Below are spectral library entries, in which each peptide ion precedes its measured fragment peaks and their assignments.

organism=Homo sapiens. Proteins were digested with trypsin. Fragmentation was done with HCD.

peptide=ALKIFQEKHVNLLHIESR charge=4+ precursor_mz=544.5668
picco 110.072: 349 immonium H;
picco 120.081: 144 immonium F;
picco 129.103: 1000;
picco 157.134: 520 a2;
picco 175.119: 70 y1;
picco 185.129: 109 b2;
picco 197.165: 69;
picco 209.140: 62 int HV-CO;
picco 233.165: 81;
picco 237.135: 56 int HV;
picco 242.187: 82 int LK;
picco 262.152: 343 y2;
picco 276.135: 65 int FQ;
picco 321.173: 278 y5^2+;
picco 377.714: 62 y6^2+;
picco 391.195: 269 y3;
picco 406.564: 187 y10^3+;
picco 426.307: 106 b4;
picco 491.280: 94 y8^2+;
picco 494.280: 151;
picco 494.530: 147;
picco 498.536: 221 y16^4+;
picco 498.786: 353 y16^4+ M+1;
picco 504.279: 495 y4;
picco 526.808: 133 y17^4+;
picco 527.059: 116 y17^4+ M+1;
picco 528.960: 52;
picco 529.290: 77;
picco 540.812: 136 y9^2+;
picco 541.314: 151 y9^2+ M+1;
picco 555.810: 53;
picco 583.986: 375 y14^3+;
picco 584.320: 461 y14^3+ M+1;
picco 609.341: 325 y10^2+;
picco 616.008: 52;
picco 619.358: 61;
picco 621.681: 361 y15^3+;
picco 622.015: 557 y15^3+ M+1;
picco 641.337: 651 y5;
picco 652.323: 57;
picco 654.880: 78 b11^2+;
picco 656.367: 53;
picco 659.037: 90;
picco 664.381: 436 y16^3+;
picco 673.388: 108 y11^2+;
picco 676.402: 62;
picco 711.418: 70 b12^2+;
picco 711.916: 83 b12^2+ M+1;
picco 737.913: 99 y12^2+;
picco 744.925: 57;
picco 754.421: 160 y6;
picco 765.405: 56;
picco 767.966: 81 b13^2+;
picco 793.430: 73 y13-NH3^2+;
picco 793.927: 78 y13-NH3^2+ M+1;
picco 801.939: 76 y13^2+;
picco 867.502: 57 y7;
picco 868.507: 63 y7 M+1;
picco 875.477: 213 y14^2+;
picco 932.015: 56 y15^2+;
picco 933.019: 63;
picco 981.549: 182 y8;
picco 1080.615: 67 y9;
picco 1109.615: 63
Confidence: 99%

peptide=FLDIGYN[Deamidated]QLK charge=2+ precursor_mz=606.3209
picco 120.081: 1000 immonium F;
picco 129.103: 44 y1-H2O;
picco 130.087: 27 y1-NH3;
picco 136.076: 51 immonium Y;
picco 147.113: 33 y1;
picco 157.134: 16;
picco 183.113: 26;
picco 183.150: 14;
picco 185.129: 14;
picco 193.097: 44 int GY-CO;
picco 201.124: 104 int LD-CO;
picco 211.144: 13;
picco 212.140: 22;
picco 213.087: 14;
picco 221.093: 31 int GY;
picco 229.119: 44 int LD;
picco 233.165: 770 a2;
picco 244.093: 51 int N[Deamidated]Q;
picco 244.166: 14;
picco 249.124: 50;
picco 260.197: 36 y2;
picco 261.160: 226 b2;
picco 266.151: 14;
picco 277.119: 59;
picco 286.141: 15 int DIG;
picco 326.172: 15;
picco 336.119: 41 int GYN[Deamidated];
picco 341.218: 39;
picco 353.148: 18;
picco 357.178: 13 int N[Deamidated]QL;
picco 370.245: 39 y3-H2O;
picco 371.229: 63 y3-NH3;
picco 376.187: 265 b3;
picco 388.256: 53 y3;
picco 390.205: 15;
picco 407.158: 18 int YN[Deamidated]Q;
picco 449.204: 26 int DIGY;
picco 454.281: 14;
picco 464.178: 24 int GYN[Deamidated]Q;
picco 477.284: 27;
picco 503.286: 51 y4;
picco 532.246: 22;
picco 534.310: 15;
picco 549.272: 22;
picco 551.332: 204;
picco 560.243: 16;
picco 577.263: 34;
picco 666.350: 50 y5;
picco 721.437: 27;
picco 723.369: 289 y6;
picco 805.383: 13;
picco 822.494: 16;
picco 836.454: 95 y7;
picco 951.481: 136 y8;
picco 1064.581: 13
Confidence: 99%

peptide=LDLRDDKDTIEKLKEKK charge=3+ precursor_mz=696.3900
picco 101.072: 71;
picco 102.056: 90 immonium E;
picco 110.072: 277;
picco 112.076: 29;
picco 115.087: 54;
picco 120.081: 149;
picco 129.066: 30;
picco 129.102: 1000 y1-H2O;
picco 130.087: 246 y1-NH3;
picco 133.043: 54;
picco 136.076: 324;
picco 143.118: 30;
picco 147.113: 294 y1;
picco 158.092: 48;
picco 159.076: 29;
picco 175.119: 180;
picco 181.097: 62;
picco 183.113: 47;
picco 186.124: 50;
picco 187.145: 104;
picco 201.123: 73 a2;
picco 210.025: 59;
picco 215.139: 74;
picco 216.098: 65;
picco 226.119: 29;
picco 229.118: 52 b2;
picco 240.134: 223;
picco 242.187: 55;
picco 257.197: 51 y2-H2O;
picco 258.146: 80;
picco 267.108: 47;
picco 275.207: 111 y2;
picco 312.178: 170;
picco 372.188: 47;
picco 386.242: 91 y3-H2O;
picco 465.254: 64;
picco 477.238: 48 b8-H2O^2+;
picco 481.313: 29;
picco 486.247: 46 b8^2+;
picco 499.322: 60 y8-H2O^2+;
picco 500.250: 66 int DLRD;
picco 532.345: 48 y4;
picco 579.310: 66;
picco 595.291: 57;
picco 614.360: 89;
picco 614.686: 62;
picco 620.360: 147 y15^3+;
picco 620.692: 185 y15^3+ M+1;
picco 627.418: 48 y5-H2O;
picco 628.340: 38;
picco 645.427: 76 y5;
picco 655.359: 30;
picco 690.390: 76 prec-H2O^3+;
picco 728.357: 66 b6;
picco 743.365: 113;
picco 745.387: 49;
picco 769.424: 44 b13-H2O^2+;
picco 773.525: 61 y6;
picco 857.452: 62;
picco 898.476: 52 b15-NH3^2+;
picco 902.570: 115 y7;
picco 907.484: 29;
picco 971.486: 116 b8;
picco 980.542: 49
Confidence: 90%